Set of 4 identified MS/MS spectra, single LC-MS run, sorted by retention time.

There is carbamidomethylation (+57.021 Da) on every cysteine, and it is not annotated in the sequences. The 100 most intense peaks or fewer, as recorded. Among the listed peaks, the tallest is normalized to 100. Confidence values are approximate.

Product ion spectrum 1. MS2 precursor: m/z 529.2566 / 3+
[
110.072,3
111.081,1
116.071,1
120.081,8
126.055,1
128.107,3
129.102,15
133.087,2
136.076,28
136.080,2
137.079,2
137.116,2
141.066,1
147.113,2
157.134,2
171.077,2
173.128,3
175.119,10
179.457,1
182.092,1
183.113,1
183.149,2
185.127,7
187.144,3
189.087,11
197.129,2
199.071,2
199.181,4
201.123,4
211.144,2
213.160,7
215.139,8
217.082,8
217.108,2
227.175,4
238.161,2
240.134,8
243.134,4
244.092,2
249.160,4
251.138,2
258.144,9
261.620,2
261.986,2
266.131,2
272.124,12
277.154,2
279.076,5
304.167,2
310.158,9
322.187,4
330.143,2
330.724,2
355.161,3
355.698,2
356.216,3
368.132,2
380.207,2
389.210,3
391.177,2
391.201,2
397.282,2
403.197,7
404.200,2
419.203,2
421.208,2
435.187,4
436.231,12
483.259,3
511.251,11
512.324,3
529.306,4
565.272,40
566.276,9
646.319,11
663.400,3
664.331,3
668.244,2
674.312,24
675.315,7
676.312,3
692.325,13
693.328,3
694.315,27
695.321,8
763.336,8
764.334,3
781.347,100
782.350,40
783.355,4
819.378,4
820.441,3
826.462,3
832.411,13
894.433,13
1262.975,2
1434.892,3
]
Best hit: EKN(deam)GVYISEENFR
Probability correct: 99%
Also possible: -
Elemental formula: C69H104N18O25
Intensity explained: 68%
Cleavages seen: 8 of 12
Peak labels:
781.347	y6
565.272	y4
782.350	y6 13C
136.076	imm Y
694.315	y5
674.312	b6-18
692.325	b6
894.433	y7
436.231	y3
272.124	N(deam)GV internal
189.087	SE-28 internal
175.119	y1
566.276	y4 13C
258.144	b2
763.336	y6-18
217.082	SE internal
240.134	b2-18
120.081	imm F
695.321	y5 13C
675.315	b6-18 13C
201.123	IS internal
435.187	N(deam)GVY internal
783.355	y6 13C2
322.187	y2
249.160	YI-28 internal
764.334	y6-18 13C
173.128	IS-28 internal
693.328	b6 13C
355.161	b3-18
664.331	a6
391.177	y6^2
419.203	y3-17
244.092	EN internal
199.071	SE-18 internal
277.154	YI internal
137.079	imm Y 13C
183.113	IS-18 internal

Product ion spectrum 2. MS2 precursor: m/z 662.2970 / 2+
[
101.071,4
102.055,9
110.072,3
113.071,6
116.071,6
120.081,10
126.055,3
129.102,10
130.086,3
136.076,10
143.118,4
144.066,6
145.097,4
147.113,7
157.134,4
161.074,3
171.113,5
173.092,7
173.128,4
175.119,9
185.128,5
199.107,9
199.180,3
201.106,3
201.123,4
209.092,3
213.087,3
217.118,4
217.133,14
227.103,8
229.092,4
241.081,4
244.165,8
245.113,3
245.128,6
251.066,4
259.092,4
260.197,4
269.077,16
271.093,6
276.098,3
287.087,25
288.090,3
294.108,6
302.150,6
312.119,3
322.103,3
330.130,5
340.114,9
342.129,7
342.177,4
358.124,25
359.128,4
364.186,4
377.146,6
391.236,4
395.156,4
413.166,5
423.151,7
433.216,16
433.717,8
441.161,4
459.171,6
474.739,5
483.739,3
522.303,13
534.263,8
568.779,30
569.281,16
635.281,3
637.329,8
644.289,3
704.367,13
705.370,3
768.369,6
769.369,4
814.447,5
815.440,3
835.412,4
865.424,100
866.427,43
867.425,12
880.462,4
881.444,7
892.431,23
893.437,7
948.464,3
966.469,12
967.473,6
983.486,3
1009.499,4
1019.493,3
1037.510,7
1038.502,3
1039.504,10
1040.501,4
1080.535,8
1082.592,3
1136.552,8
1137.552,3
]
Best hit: (ac)-EDATPMDAYLR
Probability correct: 99%
Also possible: -
Elemental formula: C56H86N14O21S
Intensity explained: 51%
Cleavages seen: 7 of 10
Peak labels:
865.424	y7
866.427	y7 13C
287.087	b2
358.124	b3
269.077	b2-18
433.216	y7^2
522.303	y4
966.469	y8
867.425	y7 13C2
136.076	imm Y
175.119	y1
102.055	imm E
340.114	b3-18
199.107	TP internal
637.329	y5
433.717	y7^2 13C
173.092	AT internal
1037.510	y9
768.369	y6
459.171	b4
967.473	y8 13C
144.066	a1
330.130	a3
171.113	TP-28 internal
259.092	a2
769.369	y6 13C
145.097	AT-28 internal
359.128	b3 13C
441.161	b4-18
948.464	y8-18
1019.493	y9-18
288.090	b2 13C
483.739	y8^2
Probably co-isolated: GMPFGMGLGNTSR [z=2] - y5 534.263, y7 704.367, y8 835.412, y9 892.431, y10 1039.504, y11 1136.552

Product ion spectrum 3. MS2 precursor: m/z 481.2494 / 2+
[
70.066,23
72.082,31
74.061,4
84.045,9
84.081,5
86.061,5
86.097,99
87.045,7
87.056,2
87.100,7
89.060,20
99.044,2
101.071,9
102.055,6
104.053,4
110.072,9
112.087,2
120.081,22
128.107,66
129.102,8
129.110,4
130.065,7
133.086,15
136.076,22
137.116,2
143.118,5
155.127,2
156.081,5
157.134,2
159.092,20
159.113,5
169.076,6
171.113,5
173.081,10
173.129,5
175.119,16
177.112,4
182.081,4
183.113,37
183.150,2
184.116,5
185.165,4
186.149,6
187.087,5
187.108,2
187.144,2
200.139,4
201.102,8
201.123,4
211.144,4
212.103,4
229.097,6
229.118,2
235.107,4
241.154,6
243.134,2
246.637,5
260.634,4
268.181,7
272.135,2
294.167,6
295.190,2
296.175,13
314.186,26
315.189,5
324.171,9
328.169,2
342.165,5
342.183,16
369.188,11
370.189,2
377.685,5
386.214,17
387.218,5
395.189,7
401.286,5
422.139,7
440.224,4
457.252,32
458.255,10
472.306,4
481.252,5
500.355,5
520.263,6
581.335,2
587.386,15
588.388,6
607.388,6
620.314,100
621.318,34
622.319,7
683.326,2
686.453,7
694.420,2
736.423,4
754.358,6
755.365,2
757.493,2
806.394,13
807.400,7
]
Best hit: (ac)-LWYAPNR
Probability correct: 99%
Also possible: -
Elemental formula: C46H64N12O11
Intensity explained: 56%
Cleavages seen: 5 of 6
Peak labels:
620.314	y5
86.097	imm L/I
128.107	a1
621.318	y5 13C
457.252	y4
314.186	a2
70.066	imm P
136.076	imm Y
159.092	imm W
386.214	y3
342.183	b2
175.119	y1
806.394	y6
369.188	y3-17
458.255	y4 13C
324.171	b2-18
807.400	y6 13C
87.100	imm L/I 13C
395.189	y6-17^2
622.319	y5 13C2
315.189	a2 13C
387.218	y3 13C
212.103	PN internal
129.110	a1 13C
440.224	y4-17
235.107	YA internal
112.087	imm R-17
272.135	y2-17
370.189	y3-17 13C
87.056	imm N

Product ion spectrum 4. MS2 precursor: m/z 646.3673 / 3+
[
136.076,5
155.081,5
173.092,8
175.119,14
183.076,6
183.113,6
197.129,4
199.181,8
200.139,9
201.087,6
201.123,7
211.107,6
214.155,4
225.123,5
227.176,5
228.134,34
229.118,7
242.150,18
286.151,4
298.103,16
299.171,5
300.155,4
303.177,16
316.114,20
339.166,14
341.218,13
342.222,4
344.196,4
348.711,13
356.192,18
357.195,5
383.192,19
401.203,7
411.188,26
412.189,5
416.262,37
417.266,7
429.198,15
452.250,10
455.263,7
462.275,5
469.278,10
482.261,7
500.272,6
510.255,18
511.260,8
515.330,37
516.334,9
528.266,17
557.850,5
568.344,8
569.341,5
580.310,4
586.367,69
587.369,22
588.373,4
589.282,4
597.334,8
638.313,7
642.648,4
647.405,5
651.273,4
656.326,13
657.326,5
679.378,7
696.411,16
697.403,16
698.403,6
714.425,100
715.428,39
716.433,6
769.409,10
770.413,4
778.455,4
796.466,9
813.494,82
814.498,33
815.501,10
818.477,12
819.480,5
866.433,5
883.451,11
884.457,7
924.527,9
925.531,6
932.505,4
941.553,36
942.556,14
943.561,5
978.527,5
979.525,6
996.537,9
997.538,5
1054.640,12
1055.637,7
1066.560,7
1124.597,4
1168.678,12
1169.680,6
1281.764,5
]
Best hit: EADLVQLNLQVQAVLQR
Probability correct: 99%
Also possible: -
Elemental formula: C84H145N25O27
Intensity explained: 83%
Cleavages seen: 15 of 16
Peak labels:
714.425	y6
813.494	y7
586.367	y5
715.428	y6 13C
515.330	y4
416.262	y3
941.553	y8
228.134	VQ internal
814.498	y7 13C
411.188	b4-18
587.369	y5 13C
316.114	b3
510.255	b5-18
356.192	QLN internal
242.150	QL internal
528.266	b5
303.177	y2
697.403	y6-17
298.103	b3-18
429.198	b4
942.556	y8 13C
175.119	y1
341.218	LVQ internal
656.326	b6
1168.678	y10
1054.640	y9
883.451	b8
769.409	b7
815.501	y7 13C2
469.278	QLNL internal
996.537	b9
516.334	y4 13C
200.139	VQ-28 internal
796.466	y7-17
924.527	y8-17
173.092	a2
511.260	b5-18 13C
401.203	a4
455.263	VQLN internal
638.313	b6-18
1055.637	y9 13C
229.118	DL internal
417.266	y3 13C
884.457	b8 13C
201.123	DL-28 internal
183.076	b2-18
500.272	a5
201.087	b2
698.403	y6-17 13C
716.433	y6 13C2
1169.680	y10 13C
979.525	b9-18 13C
925.531	y8-17 13C
412.189	b4-18 13C
657.326	b6 13C
997.538	b9 13C
866.433	b8-17
1281.764	y11
357.195	QLN internal 13C
978.527	b9-18
943.561	y8 13C2
569.341	y5-17
299.171	VQA internal
300.155	ADL internal
214.155	QL-28 internal
286.151	y2-17
770.413	b7 13C
588.373	y5 13C2
342.222	LVQ internal 13C
1124.597	b10

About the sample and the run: The sample derives from Homo sapiens. The study maps TNF-alpha signaling in A549 human lung carcinoma cells using SILAC-based quantitative proteomics: a phosphoproteome time course, ubiquitin remnant (diGly) profiling after 5 and 15 min TNF-alpha, and temporal pull-downs of the FLAG-TNF receptor signaling complex. A further SILAC pull-down compares the complex after SPATA2 knockdown with control siRNA. Each run holds a mix of SILAC-labelled conditions. The sample: strain: A549; material: cells; treatment: TNF-alpha; extract: FLAG-TNF receptor complex pull-down, in-gel digestion; method: SILAC labelling; fraction: 2. Enzyme used for proteolysis: trypsin. For these spectra the fragmentation method was HCD.